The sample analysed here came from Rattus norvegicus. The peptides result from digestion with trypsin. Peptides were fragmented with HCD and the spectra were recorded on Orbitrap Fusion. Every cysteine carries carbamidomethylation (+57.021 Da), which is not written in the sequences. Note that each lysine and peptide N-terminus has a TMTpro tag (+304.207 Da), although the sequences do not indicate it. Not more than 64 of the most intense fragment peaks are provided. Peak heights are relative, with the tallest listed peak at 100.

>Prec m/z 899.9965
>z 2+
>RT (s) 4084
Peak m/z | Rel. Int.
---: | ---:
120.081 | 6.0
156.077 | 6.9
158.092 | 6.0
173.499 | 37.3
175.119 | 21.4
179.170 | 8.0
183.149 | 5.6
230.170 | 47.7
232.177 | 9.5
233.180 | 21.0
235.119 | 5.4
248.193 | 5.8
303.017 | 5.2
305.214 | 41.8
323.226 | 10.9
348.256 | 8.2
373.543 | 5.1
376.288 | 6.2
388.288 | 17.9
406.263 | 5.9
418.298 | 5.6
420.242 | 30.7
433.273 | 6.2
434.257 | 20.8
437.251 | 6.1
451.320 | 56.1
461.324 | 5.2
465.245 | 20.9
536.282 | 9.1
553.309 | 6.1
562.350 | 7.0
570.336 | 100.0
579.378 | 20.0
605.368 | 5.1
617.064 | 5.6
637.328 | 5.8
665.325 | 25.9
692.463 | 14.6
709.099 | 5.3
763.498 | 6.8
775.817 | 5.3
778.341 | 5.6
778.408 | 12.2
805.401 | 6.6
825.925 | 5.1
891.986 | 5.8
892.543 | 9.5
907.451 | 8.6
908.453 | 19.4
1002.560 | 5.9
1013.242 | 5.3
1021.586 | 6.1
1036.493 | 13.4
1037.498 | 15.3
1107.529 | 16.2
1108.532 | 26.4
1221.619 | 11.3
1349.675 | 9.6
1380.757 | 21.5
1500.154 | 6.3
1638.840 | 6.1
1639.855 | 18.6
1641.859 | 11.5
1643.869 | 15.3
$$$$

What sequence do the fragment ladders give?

The precursor at m/z 899.9965, charge 2+, has a neutral mass of 1797.978 Da.

Stepping through the y ions from the C-terminus, beginning from water plus a proton (19.018):
y1 451.320: +432.302 = K(+304.21)
y2 579.378: +128.058 = Q
y3 692.463: +113.085 = L/I
y4 763.498: +71.035 = A
y5 892.543: +129.045 = E
y6 1021.586: +129.043 = E
Step from the last y ion to MH+: 777.40 = a gap (residues unknown)

b ladder (N-terminus first), start = proton (1.007):
b1 465.245: +464.238 = C(+57.02) with the terminal +304.21
b2 536.282: +71.037 = A
b3 665.325: +129.043 = E
b4 778.408: +113.083 = L/I
b5 907.451: +129.043 = E
b6 1036.493: +129.042 = E
b7 1107.529: +71.036 = A
Difference between MH+ less water and the last b ion: 673.45 = a gap (residues unknown)

The matching peptide is CAELEEALQK; 1797.979 Da is its calculated mass. The masses do not tell L from I, so that choice is not read from the ladders.

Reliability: 0.99
Fragment annotation:
* 451.320 = y1
* 305.214 = whole tag
* 665.325 = b3
* 465.245 = b1
* 579.378 = y2
* 1107.529 = b7
* 1037.498 = b6 iso1
* 692.463 = y3
* 1036.493 = b6
* 778.408 = b4
* 892.543 = y5
* 536.282 = b2
* 907.451 = b5
* 562.350 = y2-NH3
* 763.498 = y4
* 1021.586 = y6
* 437.251 = a1
* 637.328 = a3